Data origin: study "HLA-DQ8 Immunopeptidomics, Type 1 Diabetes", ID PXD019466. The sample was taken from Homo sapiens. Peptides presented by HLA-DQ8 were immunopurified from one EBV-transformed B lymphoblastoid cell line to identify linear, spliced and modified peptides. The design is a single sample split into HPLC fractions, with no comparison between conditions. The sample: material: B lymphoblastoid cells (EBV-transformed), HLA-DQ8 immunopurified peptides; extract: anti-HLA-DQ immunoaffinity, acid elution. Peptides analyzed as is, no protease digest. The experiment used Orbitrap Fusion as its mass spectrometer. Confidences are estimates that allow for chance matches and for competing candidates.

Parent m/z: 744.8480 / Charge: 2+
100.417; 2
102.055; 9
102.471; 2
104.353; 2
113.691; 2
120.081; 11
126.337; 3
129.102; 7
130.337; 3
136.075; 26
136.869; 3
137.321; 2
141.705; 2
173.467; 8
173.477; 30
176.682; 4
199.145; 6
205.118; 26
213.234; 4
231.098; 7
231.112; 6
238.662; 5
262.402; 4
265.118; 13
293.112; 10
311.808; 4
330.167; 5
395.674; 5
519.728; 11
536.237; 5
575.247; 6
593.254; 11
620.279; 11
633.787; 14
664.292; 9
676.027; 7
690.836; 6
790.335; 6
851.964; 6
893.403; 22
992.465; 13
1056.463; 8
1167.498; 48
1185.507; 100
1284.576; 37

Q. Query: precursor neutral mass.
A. The calculation (m/z − 1.00728) × 2 returns 1487.681 Da.

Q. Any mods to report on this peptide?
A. Negative.

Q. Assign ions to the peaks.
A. y2 +VS (205.12), b2 +YE (293.11), b4 +KD (536.24), b5 +Q (664.29), b9 (1056.46), b10 +E (1185.51), b10^2+ (593.25), b11 +V (1284.58), b7-18 (790.34), b7-18^2+ (395.67), b9-18^2+ (519.73), b10-18 (1167.50), b11-18^2+ (633.79), a2 (265.12), internal VV (199.15), internal TE (231.10), internal TEV (330.17), Imm-E (102.06), Imm-F (120.08), Imm-Y (136.08)

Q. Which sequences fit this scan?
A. YEKDQGSFTEVVS (prob. 0.99)

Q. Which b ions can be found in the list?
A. b2, b4, b5, b9, b10 and b11.

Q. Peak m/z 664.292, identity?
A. m/z 664.292 is labelled b5, which refers to the first 5 residues (YEKDQ), charge 1+.

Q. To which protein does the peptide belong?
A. Cation-independent mannose-6-phosphate receptor (IGF2R, P11717), residues 834 to 846.